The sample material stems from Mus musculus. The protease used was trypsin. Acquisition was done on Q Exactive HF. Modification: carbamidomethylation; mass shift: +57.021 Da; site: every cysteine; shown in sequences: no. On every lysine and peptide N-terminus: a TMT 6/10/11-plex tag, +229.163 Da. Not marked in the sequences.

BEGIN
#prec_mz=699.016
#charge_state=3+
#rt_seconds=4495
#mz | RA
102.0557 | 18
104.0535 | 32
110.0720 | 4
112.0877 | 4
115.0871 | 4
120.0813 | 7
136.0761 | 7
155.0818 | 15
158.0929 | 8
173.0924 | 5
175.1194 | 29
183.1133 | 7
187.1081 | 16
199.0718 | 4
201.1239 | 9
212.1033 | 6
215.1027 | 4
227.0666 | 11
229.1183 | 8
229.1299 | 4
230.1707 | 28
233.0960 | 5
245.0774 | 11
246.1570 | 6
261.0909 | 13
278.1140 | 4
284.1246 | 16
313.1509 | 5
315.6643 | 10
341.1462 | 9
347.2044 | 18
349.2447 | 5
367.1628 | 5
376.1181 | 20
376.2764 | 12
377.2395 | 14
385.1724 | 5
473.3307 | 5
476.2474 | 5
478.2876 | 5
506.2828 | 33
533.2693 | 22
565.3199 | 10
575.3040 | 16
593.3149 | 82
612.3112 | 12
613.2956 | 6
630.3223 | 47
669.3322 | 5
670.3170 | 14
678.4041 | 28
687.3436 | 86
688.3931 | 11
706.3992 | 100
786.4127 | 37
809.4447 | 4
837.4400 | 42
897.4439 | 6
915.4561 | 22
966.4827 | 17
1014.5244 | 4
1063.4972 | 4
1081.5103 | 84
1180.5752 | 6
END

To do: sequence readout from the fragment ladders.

The 3+ precursor at m/z 699.016 corresponds to a neutral mass of 2094.026 Da.

y ions, from the C-terminus, starting at water plus a proton (19.018):
y1 175.1194: +156.1016 = R
y2 246.1570: +71.0376 = A
y3 347.2044: +101.0474 = T
y4 476.2474: +129.0430 = E
y5 533.2693: +57.0219 = G
y6 630.3223: +97.0530 = P
y7 687.3436: +57.0213 = G
y8 786.4127: +99.0691 = V
y9 915.4561: +129.0434 = E
y10 1014.5244: +99.0683 = V
The whole peptide (MH+) lies 1080.51 above the last y ion, matching a stretch that the mass alone does not identify

The b ladder begins at 1.007 (a proton) and is read from the N-terminus:
b1 377.2395: +376.2322 = F with the terminal +229.16
b2 506.2828: +129.0433 = E
b3 593.3149: +87.0321 = S
b4 706.3992: +113.0843 = L/I
b5 837.4400: +131.0408 = M
b6 966.4827: +129.0427 = E
b7 1081.5103: +115.0276 = D
b8 1180.5752: +99.0649 = V

Answer: the peptide is FESIMEDVEVGPGETAR, with calculated mass 2094.014 Da. The mass differences alone cannot distinguish L from I.

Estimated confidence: 0.99
Peaks accounted for: imm(E) (102.0557) | imm(M) (104.0535) | imm(R-NH3) (112.0877) | imm(F) (120.0813) | int GP (155.0818) | y1-NH3 (158.0929) | int TA (173.0924) | y1 (175.1194) | int SI-H2O (183.1133) | int DV-CO (187.1081) | int SI (201.1239) | int GPG (212.1033) | int DV (215.1027) | int ED-H2O (227.0666) | int VE (229.1183) | y2-NH3 (229.1299) | intact tag (230.1707) | int ME-CO (233.0960) | int ED (245.0774) | y2 (246.1570) | int ME (261.0909) | int PGE (284.1246) | y6(2+) (315.6643) | int GPGE (341.1462) | y3 (347.2044) | a1 (349.2447) | int MED (376.1181) | b1 (377.2395) | int PGET (385.1724) | y4 (476.2474) | a2 (478.2876) | b2 (506.2828) | y5 (533.2693) | a3 (565.3199) | b3-H2O (575.3040) | b3 (593.3149) | y6-H2O (612.3112) | y6-NH3 (613.2956) | y6 (630.3223) | y7-H2O (669.3322) | y7-NH3 (670.3170) | a4 (678.4041) | y7 (687.3436) | b4-H2O (688.3931) | b4 (706.3992) | y8 (786.4127) | a5 (809.4447) | b5 (837.4400) | y9-H2O (897.4439) | y9 (915.4561) | b6 (966.4827) | y10 (1014.5244) | b7-H2O (1063.4972) | b7 (1081.5103) | b8 (1180.5752)